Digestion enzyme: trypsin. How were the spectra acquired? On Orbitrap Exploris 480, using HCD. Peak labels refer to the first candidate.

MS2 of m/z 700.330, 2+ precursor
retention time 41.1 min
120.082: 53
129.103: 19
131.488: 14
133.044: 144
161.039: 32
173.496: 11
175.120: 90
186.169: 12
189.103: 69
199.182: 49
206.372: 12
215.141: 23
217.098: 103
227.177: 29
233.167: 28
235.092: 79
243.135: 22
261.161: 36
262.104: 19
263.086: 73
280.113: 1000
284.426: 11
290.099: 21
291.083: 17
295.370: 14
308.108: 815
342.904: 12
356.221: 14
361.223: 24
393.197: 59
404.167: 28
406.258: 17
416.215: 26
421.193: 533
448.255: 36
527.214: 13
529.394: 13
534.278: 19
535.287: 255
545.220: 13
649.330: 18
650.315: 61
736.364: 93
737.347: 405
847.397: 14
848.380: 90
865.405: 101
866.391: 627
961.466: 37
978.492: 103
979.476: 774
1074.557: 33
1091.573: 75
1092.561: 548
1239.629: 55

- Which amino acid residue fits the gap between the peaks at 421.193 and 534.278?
  The residue mass of leucine or isoleucine (L/I) is 113.084, which matches the gap of 113.085.

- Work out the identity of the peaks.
  175.120: y1 +R
361.223: y3 +SV
448.255: y4 +S
535.287: y5 +S
650.315: y6 +N[Deamidated]
737.347: y7 +S
866.391: y8 +E
979.476: y9 +L
1092.561: y10 +L
1239.629: y11 +F
308.108: b2 +C[Carbamidomethyl]F
421.193: b3 +L
534.278: b4 +L
848.380: y8-H2O
961.466: y9-H2O
1074.557: y10-H2O
290.099: b2-H2O
133.044: a1
280.113: a2
393.197: a3
199.182: internal-LL-CO
215.141: internal-LE-CO
227.177: internal-LL
233.167: internal-FL-CO
243.135: internal-LE
261.161: internal-FL
262.104: internal-SSS
356.221: internal-LLE
120.082: immonium F

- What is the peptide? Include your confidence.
  C[Carbamidomethyl]FLLESN[Deamidated]SSSVR
P(correct): 98%
Close rivals: none

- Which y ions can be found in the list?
  y1, y3, y4, y5, y6, y7, y8, y9, y10 and y11.

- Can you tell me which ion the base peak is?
  m/z 280.113: a2, the first 2 residues (CF), charge 1+, minus CO.

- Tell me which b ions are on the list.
  b2, b3 and b4.